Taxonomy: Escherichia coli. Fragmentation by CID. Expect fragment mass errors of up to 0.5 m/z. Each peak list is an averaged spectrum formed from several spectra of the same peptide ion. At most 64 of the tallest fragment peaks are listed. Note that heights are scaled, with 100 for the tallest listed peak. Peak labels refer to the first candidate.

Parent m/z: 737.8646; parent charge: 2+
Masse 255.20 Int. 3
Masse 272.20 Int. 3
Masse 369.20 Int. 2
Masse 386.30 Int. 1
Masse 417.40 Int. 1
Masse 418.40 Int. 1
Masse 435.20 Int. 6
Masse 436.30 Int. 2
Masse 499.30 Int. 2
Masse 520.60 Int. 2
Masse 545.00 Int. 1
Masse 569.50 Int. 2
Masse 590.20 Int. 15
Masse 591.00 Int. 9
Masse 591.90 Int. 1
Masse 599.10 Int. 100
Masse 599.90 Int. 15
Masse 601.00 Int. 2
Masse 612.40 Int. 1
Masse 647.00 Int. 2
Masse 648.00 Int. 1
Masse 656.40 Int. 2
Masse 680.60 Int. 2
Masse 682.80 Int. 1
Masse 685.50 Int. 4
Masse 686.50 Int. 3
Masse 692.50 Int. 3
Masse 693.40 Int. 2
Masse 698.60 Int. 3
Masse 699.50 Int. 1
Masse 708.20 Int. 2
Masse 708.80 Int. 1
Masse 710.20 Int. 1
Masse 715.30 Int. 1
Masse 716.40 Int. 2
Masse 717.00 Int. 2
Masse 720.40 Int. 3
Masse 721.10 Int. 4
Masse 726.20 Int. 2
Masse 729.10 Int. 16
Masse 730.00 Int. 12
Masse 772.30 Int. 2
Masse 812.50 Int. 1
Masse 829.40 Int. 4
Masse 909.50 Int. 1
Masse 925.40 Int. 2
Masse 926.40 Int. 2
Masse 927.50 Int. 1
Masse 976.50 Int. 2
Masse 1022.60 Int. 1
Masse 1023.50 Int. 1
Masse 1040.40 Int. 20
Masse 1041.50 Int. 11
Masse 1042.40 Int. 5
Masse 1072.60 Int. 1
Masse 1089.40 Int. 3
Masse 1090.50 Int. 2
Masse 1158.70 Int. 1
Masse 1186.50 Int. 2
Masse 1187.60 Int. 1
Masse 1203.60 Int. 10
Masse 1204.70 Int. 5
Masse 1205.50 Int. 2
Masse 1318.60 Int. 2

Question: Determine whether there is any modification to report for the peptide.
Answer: Yes. Modification list: carbamidomethylation on C7.

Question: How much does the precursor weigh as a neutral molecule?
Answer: 1473.715 Da [(m/z − 1.00728) × 2].

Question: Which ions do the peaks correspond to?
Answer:
272.20	y2 +PR
499.30	y4 +LN
612.40	y5 +L
829.40	y7 +GC[Carbamidomethyl]
1040.40	y9 +PN
599.10	y10^2 +R
656.40	y11^2 +D
435.20	b3 +YDR
1089.40	b9
1203.60	b10 +N
255.20	y2-NH3
369.20	y3-NH3
925.40	y8-H2O
729.10	precursor-H2O^2
436.30	b3 iso1
1041.50	y9 iso1
1090.50	b9 iso1
1204.70	b10 iso1

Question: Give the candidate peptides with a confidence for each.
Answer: YDRPNGC[Carbamidomethyl]LLNPR [0.99]

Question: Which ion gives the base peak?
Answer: The peak at m/z 599.10 comes from y10^2, that is, the last 10 residues (RPNGCLLNPR), charge 2+.

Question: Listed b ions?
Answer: b3, b9 and b10.